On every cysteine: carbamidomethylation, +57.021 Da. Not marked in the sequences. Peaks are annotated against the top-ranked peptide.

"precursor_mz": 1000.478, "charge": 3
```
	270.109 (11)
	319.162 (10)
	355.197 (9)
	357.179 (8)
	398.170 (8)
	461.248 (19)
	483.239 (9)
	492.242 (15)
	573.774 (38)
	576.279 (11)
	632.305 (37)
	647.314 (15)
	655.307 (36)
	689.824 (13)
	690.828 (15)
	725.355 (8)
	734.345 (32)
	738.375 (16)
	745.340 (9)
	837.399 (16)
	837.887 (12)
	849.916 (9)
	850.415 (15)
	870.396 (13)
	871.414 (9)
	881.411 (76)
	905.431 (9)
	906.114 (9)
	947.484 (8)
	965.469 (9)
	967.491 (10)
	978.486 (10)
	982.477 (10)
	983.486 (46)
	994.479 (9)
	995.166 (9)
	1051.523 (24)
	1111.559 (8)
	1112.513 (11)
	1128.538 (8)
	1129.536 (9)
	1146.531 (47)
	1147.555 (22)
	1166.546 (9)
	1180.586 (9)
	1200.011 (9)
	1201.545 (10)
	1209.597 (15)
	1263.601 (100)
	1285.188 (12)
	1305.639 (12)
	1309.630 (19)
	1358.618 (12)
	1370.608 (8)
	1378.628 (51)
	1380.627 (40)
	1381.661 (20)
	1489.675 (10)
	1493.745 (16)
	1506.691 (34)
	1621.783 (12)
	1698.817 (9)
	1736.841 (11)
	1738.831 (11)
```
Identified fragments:
- 461.248: y5
- 576.279: y6 +D
- 647.314: y7 +A
- 734.345: y8 +S
- 881.411: y9 +F
- 994.479: y10 +I
- 1051.523: y11 +G
- 1166.546: y12 +D
- 1263.601: y13 +P
- 632.305: y13++
- 1378.628: y14 +D
- 689.824: y14++
- 1506.691: y15 +Q
- 870.396: b11
- 983.486: b12 +L
- 1146.531: b13 +Y
- 1309.630: b14 +Y
- 1380.627: b15 +A
- 1493.745: b16 +I
- 1621.783: b17 +Q
- 1736.841: b18 +D
- 1489.675: y15-NH3
- 745.340: y15-NH3++
- 837.399: y17-NH3++
- 965.469: b12-H2O
- 1128.538: b13-H2O
- 270.109: internal PDG
- 357.179: internal IQD
- 398.170: internal YYA
- 725.355: internal PSTLYY
- 1129.536: b13-H2O 13C
Likeliest peptide: SPAAGSGGPSTLYYAIQDPDGIFSADTGGAR
How sure: 80%
Other candidates: PSAAGSGGPSTLYYAIQDPDGIFSADTGGAR [10%]
Observed mass: 2998.412 Da

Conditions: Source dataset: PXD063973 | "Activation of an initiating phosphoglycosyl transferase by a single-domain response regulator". The sample comes from Myxococcus xanthus DK 1622. Sample conditions: strain: DK1622 background; material: cells. Proteolysis: trypsin. Acquisition: HCD on Orbitrap Exploris 480.